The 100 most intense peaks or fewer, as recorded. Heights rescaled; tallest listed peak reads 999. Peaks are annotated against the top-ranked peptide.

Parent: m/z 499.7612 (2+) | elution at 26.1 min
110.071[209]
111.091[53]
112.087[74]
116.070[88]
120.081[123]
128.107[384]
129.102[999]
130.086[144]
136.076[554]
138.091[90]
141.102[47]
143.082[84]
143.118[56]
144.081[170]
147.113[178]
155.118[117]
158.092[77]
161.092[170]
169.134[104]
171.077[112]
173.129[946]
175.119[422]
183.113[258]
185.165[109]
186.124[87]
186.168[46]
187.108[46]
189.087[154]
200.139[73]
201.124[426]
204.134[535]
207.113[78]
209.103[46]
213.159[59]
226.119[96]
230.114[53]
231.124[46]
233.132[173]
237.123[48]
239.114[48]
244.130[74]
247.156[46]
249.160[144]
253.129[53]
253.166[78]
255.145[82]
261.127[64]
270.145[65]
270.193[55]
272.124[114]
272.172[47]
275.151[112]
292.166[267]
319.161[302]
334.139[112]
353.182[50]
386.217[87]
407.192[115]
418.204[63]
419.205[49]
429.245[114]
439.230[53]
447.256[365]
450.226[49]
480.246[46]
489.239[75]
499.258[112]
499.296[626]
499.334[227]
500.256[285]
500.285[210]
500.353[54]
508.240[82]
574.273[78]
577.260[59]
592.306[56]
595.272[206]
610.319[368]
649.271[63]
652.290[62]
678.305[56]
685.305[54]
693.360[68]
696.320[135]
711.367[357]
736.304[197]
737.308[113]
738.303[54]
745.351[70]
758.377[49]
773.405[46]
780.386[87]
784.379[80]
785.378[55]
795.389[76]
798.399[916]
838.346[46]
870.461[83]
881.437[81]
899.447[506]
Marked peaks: 129.10 y1-H2O; 130.09 y1-NH3; 136.08 imm(Y); 147.11 y1; 161.09 internal TS-CO; 171.08 internal TS-H2O; 173.13 a2; 183.11 b2-H2O; 186.12 y2-H2O; 187.11 y2-NH3; 189.09 internal TS; 201.12 b2; 204.13 y2; 244.13 internal KD; 270.15 b3-H2O; 292.17 internal YK; 319.16 y3; 407.19 internal YKD; 429.25 y4-H2O; 447.26 y4; 450.23 y8++; 480.25 internal STYK; 508.24 internal TYKD; 592.31 y5-H2O; 610.32 y5; 693.36 y6-H2O; 711.37 y6; 780.39 y7-H2O; 795.39 b7; 798.40 y7; 881.44 y8-H2O; 899.45 y8
Proposed peptides:
- VTSTYKDGK [99%]
Chemical formula: C43H71N11O16; Monoisotopic mass: 997.5080 Da; Share of listed intensity explained: 54%; Bond coverage: 8 of 8; Taxon: Homo sapiens; Measured neutral mass: 997.508 Da

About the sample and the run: Sample: Homo sapiens. Conditions of this sample: clinical group: histologically normal; time: adult; material: rectum; extract: basic reversed-phase peptide fractionation; method: basic reversed-phase fractionation, LTQ Orbitrap Elite; fraction: 01. Fragmentation method: HCD.